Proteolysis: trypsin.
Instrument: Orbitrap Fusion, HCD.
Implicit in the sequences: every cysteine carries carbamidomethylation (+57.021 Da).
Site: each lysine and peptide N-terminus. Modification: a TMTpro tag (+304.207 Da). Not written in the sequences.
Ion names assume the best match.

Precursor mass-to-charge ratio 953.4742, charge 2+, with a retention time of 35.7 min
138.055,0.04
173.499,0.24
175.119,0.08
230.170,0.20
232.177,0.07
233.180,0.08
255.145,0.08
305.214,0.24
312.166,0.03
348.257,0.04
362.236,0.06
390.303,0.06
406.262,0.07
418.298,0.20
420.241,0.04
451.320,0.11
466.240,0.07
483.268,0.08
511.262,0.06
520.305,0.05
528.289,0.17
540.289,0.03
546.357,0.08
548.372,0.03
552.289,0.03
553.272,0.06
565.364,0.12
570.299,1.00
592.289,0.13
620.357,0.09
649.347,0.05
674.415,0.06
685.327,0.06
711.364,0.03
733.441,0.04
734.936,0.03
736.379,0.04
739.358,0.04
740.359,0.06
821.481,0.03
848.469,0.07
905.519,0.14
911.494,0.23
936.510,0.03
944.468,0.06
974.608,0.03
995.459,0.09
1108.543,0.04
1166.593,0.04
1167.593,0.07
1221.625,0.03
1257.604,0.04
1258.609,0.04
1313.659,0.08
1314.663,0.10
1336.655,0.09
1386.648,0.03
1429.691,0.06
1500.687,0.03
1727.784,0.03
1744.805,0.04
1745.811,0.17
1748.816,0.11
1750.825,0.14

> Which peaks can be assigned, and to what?
175.119	y_1 +R
483.268	y_5
570.299	y_6 +S
685.327	y_7 +D
911.494	y_9 +LL
1257.604	y_13
1386.648	y_14 +E
1500.687	y_15 +N
406.262	b_1 +T
520.305	b_2 +N
649.347	b_3 +E
736.379	b_4 +S
995.459	b_7 +GSD
1108.543	b_8 +L
1221.625	b_9 +L
1336.655	b_10 +D
255.145	y_2-17
312.166	y_3-17
466.240	y_5-17
552.289	y_6-18
553.272	y_6-17
944.468	precursor-18^2
305.214	tag ion
1258.609	y_13 13C

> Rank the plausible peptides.
- TNESGSDLLDSPGGPR - high, 99%

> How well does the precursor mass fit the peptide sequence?
By calculation the m/z is 953.4773, which means an error of -3.2 ppm.

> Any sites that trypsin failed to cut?
No missed cleavages.